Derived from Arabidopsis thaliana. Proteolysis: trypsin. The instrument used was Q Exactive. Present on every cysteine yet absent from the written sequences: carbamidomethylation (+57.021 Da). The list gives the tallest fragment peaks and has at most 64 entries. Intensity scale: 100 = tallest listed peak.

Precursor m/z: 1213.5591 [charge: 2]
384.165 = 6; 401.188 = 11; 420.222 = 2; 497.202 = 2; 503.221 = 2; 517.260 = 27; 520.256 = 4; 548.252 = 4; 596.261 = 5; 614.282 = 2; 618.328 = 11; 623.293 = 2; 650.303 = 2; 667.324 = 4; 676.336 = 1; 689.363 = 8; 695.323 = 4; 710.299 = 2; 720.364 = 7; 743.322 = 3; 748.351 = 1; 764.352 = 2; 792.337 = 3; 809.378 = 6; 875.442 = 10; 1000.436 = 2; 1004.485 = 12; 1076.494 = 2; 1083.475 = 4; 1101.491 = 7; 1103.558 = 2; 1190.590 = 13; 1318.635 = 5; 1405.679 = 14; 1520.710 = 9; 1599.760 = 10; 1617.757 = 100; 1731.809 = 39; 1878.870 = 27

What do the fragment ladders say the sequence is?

Precursor m/z 1213.5591 at 2+ works out to 2425.104 Da neutral mass.

Start at 19.018 (water plus a proton) and follow the y series from the C-terminus:
y? 420.222: +401.204 = an unresolved gap
y? 618.328: +198.106 = possibly P + T (order not shown)
y? 689.363: +71.035 = A
y? 875.442: +186.079 = W
y? 1004.485: +129.043 = E
y? 1103.558: +99.073 = V
y? 1190.590: +87.032 = S
y? 1318.635: +128.045 = Q
y? 1405.679: +87.044 = S
y? 1520.710: +115.031 = D
y? 1617.757: +97.047 = P
y? 1731.809: +114.052 = N
y? 1878.870: +147.061 = F
Step from the final y ion to the whole peptide (MH+): 547.24 = an unresolved gap

Beginning at a proton (1.007), read the b ions from the N-terminus:
b? 401.188: +400.181 = an unresolved gap
b? 548.252: +147.064 = F
b? 695.323: +147.071 = F

Result: [gap 400.181]FFNPDSQSVEWA[gap 198.106][gap 401.204], incomplete where a mass is shown.

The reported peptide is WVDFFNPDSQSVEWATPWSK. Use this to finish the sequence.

400.181 = WVD (calculated 400.175)
198.106 = TP (calculated 198.100)
401.204 = WSK (calculated 401.206)
Its calculated mass is 2425.102 Da, and the precursor gives 2425.104.

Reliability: very strong, 99%
Fragment assignments: 420.222: y3 | 618.328: y5 | 689.363: y6 | 875.442: y7 | 1004.485: y8 | 1103.558: y9 | 1190.590: y10 | 1318.635: y11 | 1405.679: y12 | 1520.710: y13 | 1617.757: y14 | 809.378: y14^2+ | 1731.809: y15 | 1878.870: y16 | 401.188: b3 | 548.252: b4 | 695.323: b5 | 1599.760: y14-18 | 792.337: b6-17 | 520.256: a4 | 667.324: a5 | 614.282: internal PDSQSV